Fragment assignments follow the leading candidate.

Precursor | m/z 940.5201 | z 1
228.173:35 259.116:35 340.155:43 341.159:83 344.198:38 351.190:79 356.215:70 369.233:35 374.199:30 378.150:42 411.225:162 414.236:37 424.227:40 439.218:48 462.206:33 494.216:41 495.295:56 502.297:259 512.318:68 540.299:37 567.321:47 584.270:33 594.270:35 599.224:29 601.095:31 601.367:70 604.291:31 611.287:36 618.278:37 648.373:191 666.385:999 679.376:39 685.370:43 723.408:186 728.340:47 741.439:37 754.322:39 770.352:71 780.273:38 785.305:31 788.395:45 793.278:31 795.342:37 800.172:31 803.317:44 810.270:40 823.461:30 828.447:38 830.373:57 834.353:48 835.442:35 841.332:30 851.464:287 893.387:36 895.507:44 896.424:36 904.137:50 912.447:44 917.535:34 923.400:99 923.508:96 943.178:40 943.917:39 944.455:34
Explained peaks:
374.199 → y4
502.297 → y5 +K
601.367 → y6 +V
340.155 → b3 +[Gln->pyro-Glu]-QEV
439.218 → b4 +V
567.321 → b5 +K
666.385 → b6 +V
723.408 → b7 +G
851.464 → b8 +Q
648.373 → b6-H2O
411.225 → a4
823.461 → a8
923.508 → parent-NH3
228.173 → internal-VK
Top candidate: [Gln->pyro-Glu]-QEVVKVGQA
Estimated probability: 99%
Modified residues: cyclisation to pyroglutamate on the N-terminus | Chemical formula: C41H69N11O14 | Monoisotopic mass: 939.5025 Da | Error: +10.9 ppm | Cleavages seen: 6 of 8 | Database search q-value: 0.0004 | Protein match: Cell division cycle 5-like protein (CDC5L, Q99459) | Species: Homo sapiens | Residues whose order the peaks leave open: Q1-V3

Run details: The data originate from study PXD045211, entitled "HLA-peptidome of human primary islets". Organism of origin: Homo sapiens. Sample conditions: material: pancreatic islets; clinical group: non-diabetic donor; treatment: none (untreated); extract: HLA class I-bound peptides (W6/32 immunoprecipitation). Sample preparation did not include digestion with a protease. Analysis was carried out on timsTOF SCP.